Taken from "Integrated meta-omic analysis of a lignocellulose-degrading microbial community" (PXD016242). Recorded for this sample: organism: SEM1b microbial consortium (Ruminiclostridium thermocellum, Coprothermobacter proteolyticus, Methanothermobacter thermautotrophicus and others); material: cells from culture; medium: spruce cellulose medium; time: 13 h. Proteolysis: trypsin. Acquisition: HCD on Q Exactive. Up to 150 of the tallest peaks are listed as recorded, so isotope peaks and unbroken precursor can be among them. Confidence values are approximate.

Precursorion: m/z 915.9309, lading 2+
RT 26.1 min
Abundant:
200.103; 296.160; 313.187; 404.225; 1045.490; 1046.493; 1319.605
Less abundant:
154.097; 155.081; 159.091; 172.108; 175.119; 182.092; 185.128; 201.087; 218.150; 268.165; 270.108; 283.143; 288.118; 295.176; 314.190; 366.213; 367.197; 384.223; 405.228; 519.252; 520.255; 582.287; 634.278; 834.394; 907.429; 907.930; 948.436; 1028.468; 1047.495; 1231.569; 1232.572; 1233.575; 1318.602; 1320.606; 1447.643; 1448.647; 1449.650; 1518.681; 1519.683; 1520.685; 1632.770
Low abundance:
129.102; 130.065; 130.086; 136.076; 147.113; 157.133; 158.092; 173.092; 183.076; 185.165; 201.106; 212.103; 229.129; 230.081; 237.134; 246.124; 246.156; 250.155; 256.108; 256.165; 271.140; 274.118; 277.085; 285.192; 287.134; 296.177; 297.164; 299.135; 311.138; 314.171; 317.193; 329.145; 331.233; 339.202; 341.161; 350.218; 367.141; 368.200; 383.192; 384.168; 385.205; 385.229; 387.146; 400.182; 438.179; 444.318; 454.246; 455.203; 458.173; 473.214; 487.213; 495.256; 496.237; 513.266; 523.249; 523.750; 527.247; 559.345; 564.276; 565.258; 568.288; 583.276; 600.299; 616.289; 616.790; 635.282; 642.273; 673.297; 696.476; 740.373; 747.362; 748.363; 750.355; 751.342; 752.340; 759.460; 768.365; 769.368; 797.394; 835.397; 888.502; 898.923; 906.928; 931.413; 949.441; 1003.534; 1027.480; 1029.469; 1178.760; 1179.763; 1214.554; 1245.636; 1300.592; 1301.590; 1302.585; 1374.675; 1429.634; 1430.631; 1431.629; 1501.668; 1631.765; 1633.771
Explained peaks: 175.119 [y1] | 246.156 [y2] | 317.193 [y3] | 404.225 [y4] | 519.252 [y5] | 634.278 [y6] | 747.362 [y7] | 834.394 [y8] | 948.436 [y9] | 1045.490 [y10] | 523.249 [y10++] | 1231.569 [y11] | 616.289 [y11++] | 1318.602 [y12] | 1447.643 [y13] | 1518.681 [y14] | 1631.765 [y15] | 200.103 [b2] | 313.187 [b3] | 384.223 [b4] | 513.266 [b5] | 600.299 [b6] | 158.092 [y1-NH3] | 229.129 [y2-NH3] | 931.413 [y9-NH3] | 1027.480 [y10-H2O] | 1028.468 [y10-NH3] | 1300.592 [y12-H2O] | 1429.634 [y13-H2O] | 182.092 [b2-H2O] | 183.076 [b2-NH3] | 295.176 [b3-H2O] | 296.160 [b3-NH3] | 366.213 [b4-H2O] | 367.197 [b4-NH3] | 495.256 [b5-H2O] | 496.237 [b5-NH3] | 582.287 [b6-H2O] | 583.276 [b6-NH3] | 768.365 [b7-H2O] | 172.108 [a2] | 285.192 [a3] | 906.928 [prec-H2O++] | 157.133 [internal-AI-CO] | 173.092 [internal-AE-CO] | 185.128 [internal-AI] | 201.087 [internal-AE] | 212.103 [internal-PN] | 246.124 [internal-SW-CO] | 256.108 [internal-SW-H2O] | 256.165 [internal-AIA] | 270.108 [internal-AES-H2O] | 274.118 [internal-SW] | 288.118 [internal-AES] | 299.135 [internal-PNS] | 314.171 [internal-IAE] | 385.205 [internal-AIAE] | 527.247 [internal-PNSLD] | 642.273 [internal-PNSLDD] | 159.091 [imm W] | 201.106 [b2 isotope] | 296.177 [b3-H2O isotope] | 297.164 [b3-NH3 isotope] | 314.190 [b3 isotope] | 368.200 [b4-NH3 isotope] | 385.229 [b4 isotope] | 405.228 [y4 isotope] | 520.255 [y5 isotope] | 523.750 [y10++ isotope] | 616.790 [y11++ isotope] | 635.282 [y6 isotope] | 748.363 [y7 isotope] | 769.368 [b7-H2O isotope] | 835.397 [y8 isotope] | 907.429 [prec-H2O++ isotope] | 907.930 [prec-H2O++ 2nd isotope] | 949.441 [y9 isotope] | 1029.469 [y10-NH3 isotope] | 1046.493 [y10 isotope] | 1047.495 [y10 2nd isotope] | 1232.572 [y11 isotope] | 1233.575 [y11 2nd isotope] | 1301.590 [y12-H2O isotope] | 1302.585 [y12-H2O 2nd isotope] | 1319.605 [y12 isotope] | 1320.606 [y12 2nd isotope] | 1430.631 [y13-H2O isotope] | 1431.629 [y13-H2O 2nd isotope] | 1448.647 [y13 isotope] | 1449.650 [y13 2nd isotope] | 1519.683 [y14 isotope] | 1520.685 [y14 2nd isotope] | 1632.770 [y15 isotope] | 1633.771 [y15 2nd isotope]
Suggested sequence: QAIAESWPNSLDDSAAR
Probability correct: 0.99
Mods: none; Precursor error: -3.9 ppm; Cleavages seen: 15 of 16; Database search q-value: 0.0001; Species: Tepidimicrobium xylanilyticum; Measured neutral mass: 1829.847 Da; Order taken from the database: Q1-A2
Apparently also in the isolation window: FYM(+15.99)ENQDETVDIIAK, charge 2, m/z 916.42; its peaks: 147.113 [y1] | 218.150 [y2] | 311.138 [b2] | 331.233 [y3] | 444.318 [y4] | 458.173 [b3] | 559.345 [y5] | 759.460 [y7] | 888.502 [y8] | 1003.534 [y9] | 1245.636 [y11] | 1374.675 [y12]